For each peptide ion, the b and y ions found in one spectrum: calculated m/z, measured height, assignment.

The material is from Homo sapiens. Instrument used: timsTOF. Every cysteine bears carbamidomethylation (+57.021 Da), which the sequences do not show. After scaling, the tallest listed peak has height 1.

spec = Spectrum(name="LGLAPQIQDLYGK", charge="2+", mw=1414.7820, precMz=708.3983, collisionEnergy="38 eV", mz_array=[284.197, 355.234, 367.198, 452.287, 480.282, 580.345, 595.309, 723.367, 821.488, 836.451, 964.510, 1061.563, 1132.600, 1302.705], intensity_array=[0.60, 0.23, 0.44, 0.25, 0.28, 0.72, 0.36, 0.36, 0.13, 0.40, 0.41, 1.00, 0.31, 0.21], annotation=["b3", "b4", "y3", "b5", "y4", "b6", "y5", "y6", "b8", "y7", "y8", "y9", "y10", "y12"])

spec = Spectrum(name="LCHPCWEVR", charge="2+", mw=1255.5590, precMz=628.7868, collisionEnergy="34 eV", mz_array=[274.187, 411.181, 749.340, 846.393, 854.344, 983.452, 1082.455], intensity_array=[1.00, 0.67, 0.39, 0.99, 0.37, 0.07, 0.39], annotation=["y2", "b3", "y5", "y6", "b6", "y7", "b8"])

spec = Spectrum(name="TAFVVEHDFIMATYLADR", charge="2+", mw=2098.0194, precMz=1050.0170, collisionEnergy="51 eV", mz_array=[419.229, 474.267, 518.297, 647.340, 784.399, 809.415, 899.426, 1315.635, 1452.694, 1581.737], intensity_array=[0.21, 0.64, 0.65, 0.49, 0.33, 1.00, 0.26, 0.60, 0.66, 0.21], annotation=["b4", "y4", "b5", "b6", "b7", "y7", "b8", "y11", "y12", "y13"])

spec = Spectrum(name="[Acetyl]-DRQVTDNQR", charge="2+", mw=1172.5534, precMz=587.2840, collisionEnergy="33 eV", mz_array=[417.220, 532.247, 541.273, 633.295, 642.321, 860.422, 871.390], intensity_array=[0.29, 0.10, 0.40, 0.05, 1.00, 0.25, 0.14], annotation=["y3", "y4", "b4", "y5", "b5", "y7", "b7"])

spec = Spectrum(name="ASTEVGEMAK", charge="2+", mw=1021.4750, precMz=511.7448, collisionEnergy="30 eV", mz_array=[218.150, 349.190, 389.167, 478.233, 535.254, 634.323, 674.299, 763.365, 864.413, 951.445], intensity_array=[0.56, 0.33, 0.29, 0.31, 0.63, 0.45, 0.42, 1.00, 0.53, 0.27], annotation=["y2", "y3", "b4", "y4", "y5", "y6", "b7", "y7", "y8", "y9"])

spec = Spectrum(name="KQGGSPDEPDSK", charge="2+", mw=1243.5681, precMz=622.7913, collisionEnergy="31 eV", mz_array=[234.145, 349.172, 458.236, 575.267, 670.315, 787.347, 799.358, 874.379, 988.422, 1011.438, 1098.470, 1116.480], intensity_array=[0.89, 0.97, 1.00, 0.67, 0.97, 0.61, 0.67, 0.48, 0.40, 0.24, 0.31, 0.26], annotation=["y2", "y3", "b5", "y5", "b7", "y7", "b8", "y8", "y10", "b10", "b11", "y11"])